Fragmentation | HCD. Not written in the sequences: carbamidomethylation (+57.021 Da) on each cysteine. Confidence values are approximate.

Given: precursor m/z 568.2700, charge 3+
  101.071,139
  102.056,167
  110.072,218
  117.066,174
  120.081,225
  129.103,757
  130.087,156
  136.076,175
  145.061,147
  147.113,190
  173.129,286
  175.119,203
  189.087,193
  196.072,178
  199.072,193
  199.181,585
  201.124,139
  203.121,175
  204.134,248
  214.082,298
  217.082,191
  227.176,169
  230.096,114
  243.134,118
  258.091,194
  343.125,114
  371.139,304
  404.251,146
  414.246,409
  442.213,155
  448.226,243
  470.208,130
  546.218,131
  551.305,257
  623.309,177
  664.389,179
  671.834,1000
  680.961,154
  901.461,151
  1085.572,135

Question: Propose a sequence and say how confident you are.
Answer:
  GSSEPCALCSLHSIGK [0.99]

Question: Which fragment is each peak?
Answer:
102.056,immonium E
110.072,immonium H
117.066,a2
129.103,y1-H2O
130.087,y1-NH3
145.061,b2
147.113,y1
204.134,y2
214.082,b3-H2O
343.125,b4-H2O
404.251,y4
442.213,PCAL internal
623.309,y11^2+
671.834,y12^2+
901.461,y8
1085.572,y10

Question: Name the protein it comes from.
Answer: Macrophage migration inhibitory factor (MIF, P14174), residues 52 to 67.

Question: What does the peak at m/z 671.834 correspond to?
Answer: m/z: 671.834 | Ion: y12^2+ | Description: the last 12 residues (PCALCSLHSIGK), charge 2+

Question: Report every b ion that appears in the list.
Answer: b2.